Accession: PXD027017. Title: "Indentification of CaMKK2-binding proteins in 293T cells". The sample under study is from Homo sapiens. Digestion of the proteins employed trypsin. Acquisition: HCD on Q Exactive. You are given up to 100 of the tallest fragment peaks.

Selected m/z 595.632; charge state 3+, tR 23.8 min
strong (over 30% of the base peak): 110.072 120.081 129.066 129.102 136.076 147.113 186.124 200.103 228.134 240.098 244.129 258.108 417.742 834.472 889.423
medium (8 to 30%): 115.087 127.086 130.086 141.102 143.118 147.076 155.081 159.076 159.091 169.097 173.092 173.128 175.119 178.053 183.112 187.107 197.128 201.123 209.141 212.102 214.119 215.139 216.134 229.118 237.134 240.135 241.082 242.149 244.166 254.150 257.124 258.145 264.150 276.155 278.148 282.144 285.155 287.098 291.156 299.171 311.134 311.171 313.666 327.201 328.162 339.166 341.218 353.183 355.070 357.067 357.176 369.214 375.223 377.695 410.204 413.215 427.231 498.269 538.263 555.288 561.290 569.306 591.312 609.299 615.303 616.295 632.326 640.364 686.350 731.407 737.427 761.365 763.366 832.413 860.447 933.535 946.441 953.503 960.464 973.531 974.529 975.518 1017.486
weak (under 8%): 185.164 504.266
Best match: [Carbamidomethyl]-QLQQAQAAGAEQEVEK
Probability: 55%
Other contenders: anything else 45%
Measured neutral mass: 1783.874 Da
Peak assignments:
129.102,y1-H2O
130.086,y1-NH3
147.113,y1
258.145,y2-H2O
276.155,y2
282.144,b2-NH3
299.171,b2
375.223,y3
410.204,b3-NH3
427.231,b3
504.266,y4
538.263,b4-NH3
555.288,b4
609.299,b5-NH3
615.303,y5-NH3
632.326,y5
761.365,y6
889.423,y8
960.464,y9